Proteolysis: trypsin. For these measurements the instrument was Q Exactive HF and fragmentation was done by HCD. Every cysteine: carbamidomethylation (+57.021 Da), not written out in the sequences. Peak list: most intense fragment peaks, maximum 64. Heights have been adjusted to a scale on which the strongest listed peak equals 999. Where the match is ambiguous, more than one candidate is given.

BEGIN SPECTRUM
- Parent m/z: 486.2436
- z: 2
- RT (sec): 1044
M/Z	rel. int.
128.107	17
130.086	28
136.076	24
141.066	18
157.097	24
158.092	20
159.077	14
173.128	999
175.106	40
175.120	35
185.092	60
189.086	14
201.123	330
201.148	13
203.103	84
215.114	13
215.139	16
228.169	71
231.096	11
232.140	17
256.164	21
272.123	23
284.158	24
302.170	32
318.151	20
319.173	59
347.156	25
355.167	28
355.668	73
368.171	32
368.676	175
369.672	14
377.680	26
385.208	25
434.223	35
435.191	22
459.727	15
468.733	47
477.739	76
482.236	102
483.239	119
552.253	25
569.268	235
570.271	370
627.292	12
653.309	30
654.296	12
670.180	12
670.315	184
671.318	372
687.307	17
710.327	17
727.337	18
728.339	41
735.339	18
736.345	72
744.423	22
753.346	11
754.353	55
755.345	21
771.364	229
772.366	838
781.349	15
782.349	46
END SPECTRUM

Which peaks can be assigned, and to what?
mz,ion
175.120,y1+ +R
232.140,y2+ +G
319.173,y3+ +S
482.236,y4+ +Y
569.268,y5+ +S
670.315,y6+ +T
771.364,y7+ +T
201.123,b2+ +SL
302.170,b3+ +T
653.309,b6+ +TSY
158.092,y1-NH3+
215.114,y2-NH3+
753.346,y7-H2O+
284.158,b3-H2O+
385.208,b4-H2O+
173.128,a2+
175.106,int(TT-CO)
185.092,int(TT-H2O)
189.086,int(TS)
203.103,int(TT)
215.139,int(LT)
136.076,Y immonium

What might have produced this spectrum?
SLTTSYSGR
Confidence: very high

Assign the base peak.
m/z: 173.128 | Ion: a2+ | Description: the first 2 residues (SL), charge 1+, minus CO

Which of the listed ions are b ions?
b2, b3 and b6.

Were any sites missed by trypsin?
None.

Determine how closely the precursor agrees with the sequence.
The computed m/z is 486.2433; the error is therefore +0.7 ppm.